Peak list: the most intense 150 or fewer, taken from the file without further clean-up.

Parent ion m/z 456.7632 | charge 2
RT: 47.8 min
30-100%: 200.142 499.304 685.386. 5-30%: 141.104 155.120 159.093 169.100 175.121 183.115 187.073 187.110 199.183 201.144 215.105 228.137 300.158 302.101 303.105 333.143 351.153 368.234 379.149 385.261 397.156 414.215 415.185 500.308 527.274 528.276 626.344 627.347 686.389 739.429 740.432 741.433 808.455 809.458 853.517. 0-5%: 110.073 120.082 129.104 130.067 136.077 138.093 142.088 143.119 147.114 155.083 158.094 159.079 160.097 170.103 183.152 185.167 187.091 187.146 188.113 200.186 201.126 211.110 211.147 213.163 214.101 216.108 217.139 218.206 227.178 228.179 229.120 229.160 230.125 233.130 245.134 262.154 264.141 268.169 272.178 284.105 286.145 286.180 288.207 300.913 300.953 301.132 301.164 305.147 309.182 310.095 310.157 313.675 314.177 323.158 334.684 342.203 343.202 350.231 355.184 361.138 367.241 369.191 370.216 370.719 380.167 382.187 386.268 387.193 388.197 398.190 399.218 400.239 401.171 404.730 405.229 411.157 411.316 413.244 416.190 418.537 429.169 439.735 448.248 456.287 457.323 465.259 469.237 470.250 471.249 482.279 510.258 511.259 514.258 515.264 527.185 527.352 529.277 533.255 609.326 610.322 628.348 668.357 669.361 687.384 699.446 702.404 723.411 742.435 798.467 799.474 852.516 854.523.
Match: NLWNPIR
Estimated confidence: 99%
Alternatives: none found
PTMs: none; Calculated monoisotopic mass: 911.4977 Da; Precursor error: +15.4 ppm; Share of listed intensity explained: 44%; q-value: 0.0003
What each peak is: {"158.094": "y1-NH3", "159.093": "W immonium", "160.097": "W immonium isotope", "175.121": "y1", "183.152": "int(PI-CO)", "200.142": "a2", "201.144": "a2 isotope", "211.110": "b2-NH3", "211.147": "int(PI)", "228.137": "b2", "288.207": "y2", "301.132": "int(WN)", "334.684": "y5-NH3 2+", "368.234": "y3-NH3", "385.261": "y3", "386.268": "y3 isotope", "398.190": "int(WNP)", "414.215": "b3", "448.248": "precursor-NH3 2+", "482.279": "y4-NH3", "499.304": "y4", "500.308": "y4 isotope", "668.357": "y5-NH3", "669.361": "y5-NH3 isotope", "685.386": "y5", "686.389": "y5 isotope", "798.467": "y6", "799.474": "y6 isotope"}
Another precursor seems to contribute: VDADLIIVGAHSR, charge 3, m/z 455.93; its peaks: b2 215.105, y2 262.154, b3 286.145, y3 399.218, b4 401.171, y4 470.250, b5 514.258, y5 527.274, y6 626.344, y7 739.429, b7 740.432, y8 852.516

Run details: Conditions of this sample: material: bacterial cells; medium: meat simulation medium; time: exponential growth phase. Proteins were digested with trypsin. The instrument was Q Exactive HF-X, and the fragmentation method was HCD.